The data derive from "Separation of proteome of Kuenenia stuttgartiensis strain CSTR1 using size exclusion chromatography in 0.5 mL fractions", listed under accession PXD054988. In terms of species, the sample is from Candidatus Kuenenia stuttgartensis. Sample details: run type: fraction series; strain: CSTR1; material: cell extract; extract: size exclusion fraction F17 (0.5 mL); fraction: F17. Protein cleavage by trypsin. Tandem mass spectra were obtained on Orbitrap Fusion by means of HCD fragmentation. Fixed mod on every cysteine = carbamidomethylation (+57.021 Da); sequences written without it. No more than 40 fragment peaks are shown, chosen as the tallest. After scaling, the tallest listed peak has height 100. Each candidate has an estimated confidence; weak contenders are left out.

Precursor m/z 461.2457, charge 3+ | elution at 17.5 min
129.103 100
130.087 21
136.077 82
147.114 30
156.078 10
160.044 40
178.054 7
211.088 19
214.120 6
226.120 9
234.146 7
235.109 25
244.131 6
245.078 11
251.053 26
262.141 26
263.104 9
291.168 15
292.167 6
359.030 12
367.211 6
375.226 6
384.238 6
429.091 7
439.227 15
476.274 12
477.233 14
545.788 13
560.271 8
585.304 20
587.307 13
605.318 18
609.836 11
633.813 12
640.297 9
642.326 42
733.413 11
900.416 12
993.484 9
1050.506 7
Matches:
1. YKDELKETIDK [confident]
Monoisotopic mass: 1380.7137 Da
Precursor mass error: +1.2 ppm
Bond coverage: 8 of 10
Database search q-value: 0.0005
Protein: Similar to phosphoheptose isomerase (gmhA, Q1Q6W1)
Location: 12-22
Taxon: Kuenenia stuttgartiensis
Peak identities:
129.103 100 y1-H2O
130.087 21 y1-NH3
136.077 82 imm Y
147.114 30 y1
156.078 10 ?
160.044 40 ?
178.054 7 ?
211.088 19 ?
214.120 6 ?
226.120 9 ?
234.146 7 ?
235.109 25 ?
244.131 6 y2-H2O
245.078 11 ?
251.053 26 ?
262.141 26 y2
263.104 9 ?
291.168 15 ?
292.167 6 b2
359.030 12 ?
367.211 6 y6^2
375.226 6 y3
384.238 6 ?
429.091 7 ?
439.227 15 ?
476.274 12 y4
477.233 14 ?
545.788 13 y9^2
560.271 8 ?
585.304 20 ?
587.307 13 y5-H2O
605.318 18 y5
609.836 11 y10^2
633.813 12 ?
640.297 9 ?
642.326 42 ?
733.413 11 y6
900.416 12 ?
993.484 9 ?
1050.506 7 ?